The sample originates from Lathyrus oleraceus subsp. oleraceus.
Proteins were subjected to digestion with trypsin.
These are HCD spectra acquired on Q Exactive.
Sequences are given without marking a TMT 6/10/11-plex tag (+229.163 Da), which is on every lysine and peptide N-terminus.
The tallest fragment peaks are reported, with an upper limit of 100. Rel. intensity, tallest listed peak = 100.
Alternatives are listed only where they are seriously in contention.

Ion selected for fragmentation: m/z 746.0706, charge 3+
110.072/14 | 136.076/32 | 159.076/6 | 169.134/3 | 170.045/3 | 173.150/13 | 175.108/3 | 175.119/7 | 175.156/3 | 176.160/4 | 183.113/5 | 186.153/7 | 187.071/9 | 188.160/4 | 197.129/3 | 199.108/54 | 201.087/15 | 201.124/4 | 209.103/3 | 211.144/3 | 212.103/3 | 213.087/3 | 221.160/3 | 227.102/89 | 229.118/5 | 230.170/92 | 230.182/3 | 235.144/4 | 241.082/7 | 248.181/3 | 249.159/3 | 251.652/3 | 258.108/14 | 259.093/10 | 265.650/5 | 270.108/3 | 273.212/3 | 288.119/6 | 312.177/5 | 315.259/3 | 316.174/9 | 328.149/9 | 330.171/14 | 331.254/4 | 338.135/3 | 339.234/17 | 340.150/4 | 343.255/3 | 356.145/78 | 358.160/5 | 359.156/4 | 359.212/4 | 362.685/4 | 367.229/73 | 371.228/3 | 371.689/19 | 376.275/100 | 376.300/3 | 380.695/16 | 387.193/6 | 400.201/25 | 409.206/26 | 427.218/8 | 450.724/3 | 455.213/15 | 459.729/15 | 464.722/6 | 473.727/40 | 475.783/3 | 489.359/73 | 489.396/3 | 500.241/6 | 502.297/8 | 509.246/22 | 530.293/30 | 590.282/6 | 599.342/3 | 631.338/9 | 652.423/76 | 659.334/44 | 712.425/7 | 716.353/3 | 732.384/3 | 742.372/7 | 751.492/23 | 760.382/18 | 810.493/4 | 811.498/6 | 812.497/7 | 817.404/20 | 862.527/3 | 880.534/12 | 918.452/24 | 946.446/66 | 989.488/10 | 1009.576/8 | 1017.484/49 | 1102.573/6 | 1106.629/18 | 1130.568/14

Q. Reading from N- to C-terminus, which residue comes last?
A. K, that is, lysine.

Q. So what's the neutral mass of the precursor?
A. That works out to 2235.190 Da: (m/z − 1.00728) × 3.

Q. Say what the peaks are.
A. 376.275 = y1 +K | 489.359 = y2 +L | 652.423 = y3 +Y | 751.492 = y4 +V | 880.534 = y5 +E | 1009.576 = y6 +E | 1106.629 = y7 +P | 367.229 = b1 +H | 530.293 = b2 +Y | 265.650 = b2++ | 659.334 = b3 +E | 330.171 = b3++ | 760.382 = b4 +T | 380.695 = b4++ | 817.404 = b5 +G | 409.206 = b5++ | 946.446 = b6 +E | 473.727 = b6++ | 1017.484 = b7 +A | 509.246 = b7++ | 1130.568 = b8 +L | 862.527 = y5-H2O | 742.372 = b4-H2O | 371.689 = b4-H2O++ | 400.201 = b5-H2O++ | 464.722 = b6-H2O++ | 500.241 = b7-H2O++ | 339.234 = a1 | 502.297 = a2 | 631.338 = a3 | 732.384 = a4 | 918.452 = a6 | 989.488 = a7 | 1102.573 = a8 | 159.076 = int. TG | 187.071 = int. GE | 199.108 = int. PE-CO | 201.087 = int. EA | 201.124 = int. EV-CO | 211.144 = int. LP | 227.102 = int. PE | 229.118 = int. EV | 241.082 = int. EE-H2O | 258.108 = int. GEA | 259.093 = int. EE | 270.108 = int. ETG-H2O | 288.119 = int. ETG | 338.135 = int. PEE-H2O | 340.150 = int. EEV-H2O | 356.145 = int. PEE | 358.160 = int. EEV | 359.156 = int. TGEA | 455.213 = int. PEEV | 110.072 = imm. H | 136.076 = imm. Y | 230.170 = cleaved tag

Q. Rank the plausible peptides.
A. HYETGEALPEEVYLK (99%)

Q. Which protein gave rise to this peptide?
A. oligopeptidase A (KIW84_023900, A0A9D5BCB2, Pisum sativum), residues 622 to 636.

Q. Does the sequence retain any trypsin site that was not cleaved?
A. None.